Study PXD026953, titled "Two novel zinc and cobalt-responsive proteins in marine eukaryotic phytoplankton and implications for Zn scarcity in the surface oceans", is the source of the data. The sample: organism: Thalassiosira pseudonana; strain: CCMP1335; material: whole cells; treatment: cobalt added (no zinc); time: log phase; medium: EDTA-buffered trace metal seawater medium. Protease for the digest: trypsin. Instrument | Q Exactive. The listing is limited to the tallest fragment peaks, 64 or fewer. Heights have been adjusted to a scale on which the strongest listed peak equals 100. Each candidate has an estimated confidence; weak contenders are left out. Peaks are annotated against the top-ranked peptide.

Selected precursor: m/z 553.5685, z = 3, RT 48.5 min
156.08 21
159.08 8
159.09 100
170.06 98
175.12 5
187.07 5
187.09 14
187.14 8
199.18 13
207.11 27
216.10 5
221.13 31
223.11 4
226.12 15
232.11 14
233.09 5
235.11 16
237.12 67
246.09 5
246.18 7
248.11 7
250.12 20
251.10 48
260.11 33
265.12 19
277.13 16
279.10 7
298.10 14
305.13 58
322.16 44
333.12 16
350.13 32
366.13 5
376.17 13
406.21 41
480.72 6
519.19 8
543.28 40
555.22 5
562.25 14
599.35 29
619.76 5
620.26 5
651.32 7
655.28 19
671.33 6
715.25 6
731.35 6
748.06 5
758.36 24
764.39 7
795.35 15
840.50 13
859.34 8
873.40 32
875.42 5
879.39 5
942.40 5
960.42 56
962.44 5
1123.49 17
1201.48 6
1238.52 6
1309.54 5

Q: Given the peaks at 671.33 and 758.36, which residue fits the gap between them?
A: A residue mass of 87.03, that of serine (S), matches the observed gap of 87.03.

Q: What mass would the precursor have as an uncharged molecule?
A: 1657.684 Da, the result of (m/z minus 1.00728) times 3.

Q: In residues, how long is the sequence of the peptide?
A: It contains 13 residues.

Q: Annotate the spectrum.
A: {"246.18": "y2+", "406.21": "y3+", "543.28": "y4+", "671.33": "y5+", "758.36": "y6+", "873.40": "y7+", "960.42": "y8+", "480.72": "y8++", "1123.49": "y9+", "562.25": "y9++", "1238.52": "y10+", "619.76": "y10++", "1309.54": "y11+", "655.28": "y11++", "942.40": "y8-H2O+", "322.16": "a2+", "350.13": "int YAD", "366.13": "int DYS", "159.09": "imm(W)", "620.26": "y10++ M+1"}

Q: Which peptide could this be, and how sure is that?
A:
1) WYADYSDSQHC[Carbamidomethyl]VK 99%

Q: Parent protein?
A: Copper induced cell-surface protein (THAPSDRAFT_24571, B8CAV0, Thalassiosira pseudonana), residues 264 to 276; the same sequence is also encoded elsewhere (other genes: 1).